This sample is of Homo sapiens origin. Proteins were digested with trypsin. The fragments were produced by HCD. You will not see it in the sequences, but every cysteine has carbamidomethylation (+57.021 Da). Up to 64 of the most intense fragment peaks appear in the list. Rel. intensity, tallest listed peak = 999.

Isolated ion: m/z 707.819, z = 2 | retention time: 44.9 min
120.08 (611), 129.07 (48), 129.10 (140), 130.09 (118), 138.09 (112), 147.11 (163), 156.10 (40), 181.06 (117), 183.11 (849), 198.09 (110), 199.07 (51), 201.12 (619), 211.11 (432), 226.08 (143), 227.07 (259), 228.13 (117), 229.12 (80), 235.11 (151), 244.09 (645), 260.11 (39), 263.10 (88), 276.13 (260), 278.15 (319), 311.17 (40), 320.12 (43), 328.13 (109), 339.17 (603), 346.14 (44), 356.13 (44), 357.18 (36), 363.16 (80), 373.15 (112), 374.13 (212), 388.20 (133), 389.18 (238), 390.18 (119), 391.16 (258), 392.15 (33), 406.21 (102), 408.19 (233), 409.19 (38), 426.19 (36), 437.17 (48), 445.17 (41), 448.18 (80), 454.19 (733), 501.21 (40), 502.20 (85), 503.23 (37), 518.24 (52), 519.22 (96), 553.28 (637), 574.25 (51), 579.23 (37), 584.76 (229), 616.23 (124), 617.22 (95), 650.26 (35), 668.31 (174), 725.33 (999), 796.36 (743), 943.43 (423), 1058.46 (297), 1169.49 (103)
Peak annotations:
147.11  y1 +K
278.15  y2 +M
406.21  y3 +Q
553.28  y4 +F
668.31  y5 +D
725.33  y6 +G
363.16  y6^2
796.36  y7 +A
943.43  y8 +F
1058.46  y9 +D
229.12  b2 +EV
357.18  b3 +Q
129.10  y1-18
130.09  y1-17
388.20  y3-18
389.18  y3-17
1169.49  y10-17
584.76  y10-18^2
211.11  b2-18
339.17  b3-18
454.19  b4-18
201.12  a2
129.07  internal-AG
228.13  internal-VQ
235.11  internal-DF-28
244.09  internal-QD
260.11  internal-QM
263.10  internal-DF
276.13  internal-FQ
320.12  internal-GDF
391.16  internal-QDF
448.18  internal-GDFQ
120.08  imm F
Proposed sequence: EVQDFAGDFQMK (firm, 99%)
Formula: C62H91N15O21S
Bonds covered: 10 of 11
Protein: T-cell surface glycoprotein CD1b (CD1B, P29016)
Species: Homo sapiens